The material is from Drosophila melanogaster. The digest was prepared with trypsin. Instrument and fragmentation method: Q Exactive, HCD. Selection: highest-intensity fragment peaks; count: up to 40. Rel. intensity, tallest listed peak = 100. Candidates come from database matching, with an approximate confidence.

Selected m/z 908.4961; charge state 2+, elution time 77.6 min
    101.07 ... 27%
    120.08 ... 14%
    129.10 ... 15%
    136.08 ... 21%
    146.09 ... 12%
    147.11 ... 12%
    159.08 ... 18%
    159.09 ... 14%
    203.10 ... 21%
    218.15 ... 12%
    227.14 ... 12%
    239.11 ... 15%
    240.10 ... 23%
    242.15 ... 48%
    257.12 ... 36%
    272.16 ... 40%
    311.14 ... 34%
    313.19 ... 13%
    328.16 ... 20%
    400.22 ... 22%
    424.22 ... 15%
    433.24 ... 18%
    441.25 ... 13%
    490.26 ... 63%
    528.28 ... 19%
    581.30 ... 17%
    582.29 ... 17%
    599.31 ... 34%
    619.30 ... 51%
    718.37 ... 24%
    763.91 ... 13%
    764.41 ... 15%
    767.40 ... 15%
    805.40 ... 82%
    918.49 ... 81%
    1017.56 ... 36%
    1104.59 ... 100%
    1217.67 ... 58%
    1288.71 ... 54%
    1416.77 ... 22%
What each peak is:
| m/z | ion |
|---|---|
| 101.07 | imm Q |
| 129.10 | y1-H2O |
| 147.11 | y1 |
| 159.08 | b2 |
| 218.15 | y2 |
| 242.15 | int. IQ |
| 257.12 | int. QQ |
| 272.16 | b3 |
| 313.19 | int. AIQ |
| 328.16 | int. QQA |
| 400.22 | b4 |
| 433.24 | y4 |
| 441.25 | int. AIQQ |
| 490.26 | y5 |
| 528.28 | b5 |
| 581.30 | b6-H2O |
| 582.29 | b6-NH3 |
| 599.31 | b6 |
| 619.30 | y6 |
| 718.37 | y7 |
| 763.91 | y15-H2O^2+ |
| 764.41 | y15-H2O^2+ M+1 |
| 805.40 | y8 |
| 918.49 | y9 |
| 1017.56 | y10 |
| 1104.59 | y11 |
| 1217.67 | y12 |
| 1288.71 | y13 |
| 1416.77 | y14 |
Potential peptides:
1. SAIQQALSVISVEGSQAK	confident, 99%
Monoisotopic mass: 1814.9738 Da
Error: +2.1 ppm
Bonds covered: 15 of 17
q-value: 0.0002
Protein match: Probable RNA-binding protein CG14230 (CG14230, Q9VWD4)
Position in protein: 209-226
Protein's organism: Drosophila melanogaster
Stretches of unproven order: S1-A2, S15-Q16